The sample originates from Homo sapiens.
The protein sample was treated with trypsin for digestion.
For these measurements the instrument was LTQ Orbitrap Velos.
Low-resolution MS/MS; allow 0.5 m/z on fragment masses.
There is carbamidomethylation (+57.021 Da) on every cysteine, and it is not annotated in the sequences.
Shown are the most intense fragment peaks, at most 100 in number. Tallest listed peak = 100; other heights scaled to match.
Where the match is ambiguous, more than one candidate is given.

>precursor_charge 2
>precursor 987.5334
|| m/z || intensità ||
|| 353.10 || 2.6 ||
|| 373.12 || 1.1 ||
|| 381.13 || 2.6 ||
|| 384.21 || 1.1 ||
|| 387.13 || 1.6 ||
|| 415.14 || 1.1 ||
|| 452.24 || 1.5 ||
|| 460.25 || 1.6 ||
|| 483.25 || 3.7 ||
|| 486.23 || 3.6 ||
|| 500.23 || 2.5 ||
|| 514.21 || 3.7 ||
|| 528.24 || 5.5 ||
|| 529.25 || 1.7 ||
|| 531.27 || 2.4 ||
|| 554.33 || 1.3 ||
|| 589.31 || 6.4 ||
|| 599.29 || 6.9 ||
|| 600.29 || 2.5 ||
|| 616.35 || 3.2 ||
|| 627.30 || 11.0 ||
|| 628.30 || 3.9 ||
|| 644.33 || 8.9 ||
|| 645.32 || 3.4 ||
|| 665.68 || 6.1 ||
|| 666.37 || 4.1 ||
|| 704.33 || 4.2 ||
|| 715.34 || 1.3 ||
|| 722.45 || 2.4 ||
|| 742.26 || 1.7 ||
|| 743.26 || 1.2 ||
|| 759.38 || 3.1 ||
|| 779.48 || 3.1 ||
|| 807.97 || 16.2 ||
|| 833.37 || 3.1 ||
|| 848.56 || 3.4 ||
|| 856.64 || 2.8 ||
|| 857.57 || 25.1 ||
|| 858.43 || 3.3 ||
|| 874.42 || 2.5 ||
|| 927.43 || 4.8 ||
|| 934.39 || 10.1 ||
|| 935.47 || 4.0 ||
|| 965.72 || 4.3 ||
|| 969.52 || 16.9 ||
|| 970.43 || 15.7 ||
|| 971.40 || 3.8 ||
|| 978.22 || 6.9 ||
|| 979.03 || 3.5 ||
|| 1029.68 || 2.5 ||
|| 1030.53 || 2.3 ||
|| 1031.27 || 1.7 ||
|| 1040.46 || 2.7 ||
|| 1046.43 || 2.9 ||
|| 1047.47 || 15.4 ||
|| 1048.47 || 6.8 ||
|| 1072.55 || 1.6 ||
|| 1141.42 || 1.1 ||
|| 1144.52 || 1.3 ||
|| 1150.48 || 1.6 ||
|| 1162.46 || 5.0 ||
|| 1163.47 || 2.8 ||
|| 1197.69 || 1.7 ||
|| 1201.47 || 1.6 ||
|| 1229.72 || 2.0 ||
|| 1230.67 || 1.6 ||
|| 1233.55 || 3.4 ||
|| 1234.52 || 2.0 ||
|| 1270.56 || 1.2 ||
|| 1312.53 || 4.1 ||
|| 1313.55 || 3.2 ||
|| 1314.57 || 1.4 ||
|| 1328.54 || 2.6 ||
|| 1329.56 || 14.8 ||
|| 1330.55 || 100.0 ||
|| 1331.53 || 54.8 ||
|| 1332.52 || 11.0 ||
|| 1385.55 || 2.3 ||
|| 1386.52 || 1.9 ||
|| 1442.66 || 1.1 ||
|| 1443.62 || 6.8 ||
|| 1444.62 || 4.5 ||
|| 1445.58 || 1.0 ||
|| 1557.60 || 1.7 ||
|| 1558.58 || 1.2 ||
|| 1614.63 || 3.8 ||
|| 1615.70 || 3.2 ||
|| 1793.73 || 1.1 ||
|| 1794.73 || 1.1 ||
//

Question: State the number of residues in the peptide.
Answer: Residue count: 17.

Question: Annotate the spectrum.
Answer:
460.25,y3
514.21,b5-NH3
531.27,b5
589.31,y4
616.35,a6
627.30,b6-NH3
628.30,b6-NH3 13C
644.33,b6
645.32,b6 13C
665.68,y11^2
704.33,y5
722.45,y12^2
779.48,y13^2
807.97,y14^2
833.37,y6
857.57,y15^2
927.43,b9
934.39,y7
935.47,y7 13C
1040.46,b10
1047.47,y8
1048.47,y8 13C
1144.52,y9-H2O
1162.46,y9
1163.47,y9 13C
1233.55,y10
1234.52,y10 13C
1270.56,b12
1312.53,y11-H2O
1330.55,y11
1331.53,y11 13C
1385.55,b13
1386.52,b13 13C
1443.62,y12
1444.62,y12 13C
1614.63,y14
1615.70,y14 13C

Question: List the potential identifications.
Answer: LFVGNLPADITEDEFK[Label:2H(4)]R[Label:13C(6)] (near certain, 99%)

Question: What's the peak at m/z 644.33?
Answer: The m/z 644.33 peak is b6, meaning the first 6 residues (LFVGNL), charge 1+.

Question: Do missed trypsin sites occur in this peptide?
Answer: No missed cleavages.

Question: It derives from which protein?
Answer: Splicing factor, proline- and glutamine-rich (SFPQ, P23246), residues 299 to 315.

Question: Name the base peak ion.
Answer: m/z: 1330.55 | Ion: y11 | Description: the last 11 residues (PADITEDEFKR), charge 1+